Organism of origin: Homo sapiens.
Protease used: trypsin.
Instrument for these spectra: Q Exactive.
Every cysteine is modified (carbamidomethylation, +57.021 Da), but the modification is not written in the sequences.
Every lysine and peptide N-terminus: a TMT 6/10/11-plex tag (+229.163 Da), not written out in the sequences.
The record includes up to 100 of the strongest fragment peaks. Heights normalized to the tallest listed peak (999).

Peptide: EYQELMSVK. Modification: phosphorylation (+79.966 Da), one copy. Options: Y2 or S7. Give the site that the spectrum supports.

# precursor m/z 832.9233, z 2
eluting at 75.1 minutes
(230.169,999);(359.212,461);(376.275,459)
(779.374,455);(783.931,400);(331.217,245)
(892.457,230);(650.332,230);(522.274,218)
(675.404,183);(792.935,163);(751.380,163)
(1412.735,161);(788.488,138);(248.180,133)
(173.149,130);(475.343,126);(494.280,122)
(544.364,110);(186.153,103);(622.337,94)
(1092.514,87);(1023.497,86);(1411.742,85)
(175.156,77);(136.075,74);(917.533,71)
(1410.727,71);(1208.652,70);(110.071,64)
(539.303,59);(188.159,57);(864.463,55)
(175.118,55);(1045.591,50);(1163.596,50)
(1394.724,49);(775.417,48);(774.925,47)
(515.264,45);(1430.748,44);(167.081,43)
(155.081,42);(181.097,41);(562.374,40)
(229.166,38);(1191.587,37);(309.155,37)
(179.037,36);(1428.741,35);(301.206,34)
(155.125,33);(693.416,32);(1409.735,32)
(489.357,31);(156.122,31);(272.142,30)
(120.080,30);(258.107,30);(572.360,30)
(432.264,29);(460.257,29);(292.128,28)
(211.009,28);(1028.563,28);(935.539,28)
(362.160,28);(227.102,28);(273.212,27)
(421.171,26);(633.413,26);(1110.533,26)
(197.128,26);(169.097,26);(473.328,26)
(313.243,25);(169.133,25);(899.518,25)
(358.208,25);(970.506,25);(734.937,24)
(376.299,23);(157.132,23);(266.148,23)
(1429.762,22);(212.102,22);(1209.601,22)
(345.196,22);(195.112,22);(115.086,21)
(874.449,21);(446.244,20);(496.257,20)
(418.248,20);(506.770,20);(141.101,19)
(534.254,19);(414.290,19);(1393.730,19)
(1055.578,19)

It sits on S7: EYQELMS[+79.9663]VK. The ions b3+ at 650.332, b4+ at 779.374 and b5+ at 892.457 fit S7 and not Y2.

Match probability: 99%
Annotation: y1+ at 376.275; y2+ at 475.343; b1+ at 359.212; b2+ at 522.274; b3+ at 650.332; b4+ at 779.374; b5+ at 892.457; b6+ at 1023.497; y3-H3PO4+ at 544.364; y4-H3PO4+ at 675.404; y5-H3PO4+ at 788.488; y6-H3PO4+ at 917.533; y7-H3PO4+ at 1045.591; y8-H3PO4+ at 1208.652; b5-H2O+ at 874.449; b7-H3PO4+ at 1092.514; b8-H3PO4+ at 1191.587; a1+ at 331.217; a2+ at 494.280; a3+ at 622.337; a4+ at 751.380; a5+ at 864.463; precursor-H3PO4++ at 783.931; internal QE at 258.107; internal YQ at 292.128; internal YQE at 421.171; internal YQEL at 534.254; Imm-Y at 136.075; tag ion at 230.169